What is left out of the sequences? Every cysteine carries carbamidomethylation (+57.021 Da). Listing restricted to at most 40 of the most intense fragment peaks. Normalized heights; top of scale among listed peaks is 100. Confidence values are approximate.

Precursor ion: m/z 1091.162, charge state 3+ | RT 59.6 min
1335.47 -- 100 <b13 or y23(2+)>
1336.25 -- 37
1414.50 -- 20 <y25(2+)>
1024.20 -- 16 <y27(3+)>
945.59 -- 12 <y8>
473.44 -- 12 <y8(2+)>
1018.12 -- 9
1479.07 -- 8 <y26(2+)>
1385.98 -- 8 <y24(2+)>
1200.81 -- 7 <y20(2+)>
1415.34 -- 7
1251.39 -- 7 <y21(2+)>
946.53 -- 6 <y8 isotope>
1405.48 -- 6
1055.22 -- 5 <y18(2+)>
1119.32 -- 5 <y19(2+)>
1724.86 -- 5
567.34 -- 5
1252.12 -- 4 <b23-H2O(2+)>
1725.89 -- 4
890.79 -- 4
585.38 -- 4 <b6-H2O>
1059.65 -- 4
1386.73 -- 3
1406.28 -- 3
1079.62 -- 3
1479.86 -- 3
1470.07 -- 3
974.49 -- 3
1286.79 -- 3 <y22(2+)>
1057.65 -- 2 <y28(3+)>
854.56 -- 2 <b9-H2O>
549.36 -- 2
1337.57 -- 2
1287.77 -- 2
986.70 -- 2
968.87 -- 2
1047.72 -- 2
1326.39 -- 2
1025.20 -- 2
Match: TTLEGTPATYQGDVYYCAGYDPPMKPYGR - 90%
Elemental formula: C146H211N35O47S2
Calculated monoisotopic mass: 3270.4638 Da
Cleavages seen: 11 of 28
Taxon: Rattus norvegicus

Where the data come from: The sample was obtained from Rattus norvegicus. The sample: material: neonatal rat cardiomyocytes, membrane protein fraction. Digested with trypsin. The mass spectrometer used for acquisition was Orbitrap Fusion Lumos. Fragments were measured at unit resolution, so match them within 0.5 m/z.